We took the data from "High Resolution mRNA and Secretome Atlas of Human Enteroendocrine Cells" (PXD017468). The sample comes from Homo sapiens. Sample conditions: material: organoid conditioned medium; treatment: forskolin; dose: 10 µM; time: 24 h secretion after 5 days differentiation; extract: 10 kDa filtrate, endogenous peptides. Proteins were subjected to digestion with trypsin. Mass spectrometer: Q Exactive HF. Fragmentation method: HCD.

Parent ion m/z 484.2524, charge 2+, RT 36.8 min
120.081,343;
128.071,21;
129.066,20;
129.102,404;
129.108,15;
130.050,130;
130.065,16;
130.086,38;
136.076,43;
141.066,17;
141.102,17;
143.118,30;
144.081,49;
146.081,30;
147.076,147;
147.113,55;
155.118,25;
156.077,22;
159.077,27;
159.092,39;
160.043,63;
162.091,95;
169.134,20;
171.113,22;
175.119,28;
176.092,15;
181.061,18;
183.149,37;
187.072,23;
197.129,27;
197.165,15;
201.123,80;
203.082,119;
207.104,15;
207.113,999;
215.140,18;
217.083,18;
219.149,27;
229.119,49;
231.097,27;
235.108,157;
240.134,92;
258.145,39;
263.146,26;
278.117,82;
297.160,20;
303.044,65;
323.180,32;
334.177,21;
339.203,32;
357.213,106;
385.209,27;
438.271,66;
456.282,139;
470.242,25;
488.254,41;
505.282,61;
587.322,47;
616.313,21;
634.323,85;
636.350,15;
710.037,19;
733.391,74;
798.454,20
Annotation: y1 (147.076) | y2 (278.117) | y4 (505.282) | y5 (634.323) | y6 (733.391) | b2 (235.108) | b3 (334.177) | y1-H2O (129.066) | y1-NH3 (130.050) | y4-NH3 (488.254) | y5-H2O (616.313) | a2 (207.113) | internal-VE-CO (201.123) | internal-VE (229.119) | internal-EK-H2O (240.134) | internal-EK (258.145) | internal-VEK-H2O (339.203) | internal-VEK (357.213) | internal-VEKV (456.282) | immonium F (120.081)
Top candidate: SFVEKVMQ
Confidence in the match: 98%
Modifications: none
Bonds covered: 5 of 7
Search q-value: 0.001
From protein: Myosin-9 (MYH9, P35579)
Species: Homo sapiens
Specificity: one end was not made by the enzyme
Order not fixed by the main ion series: S1-F2, K5-V6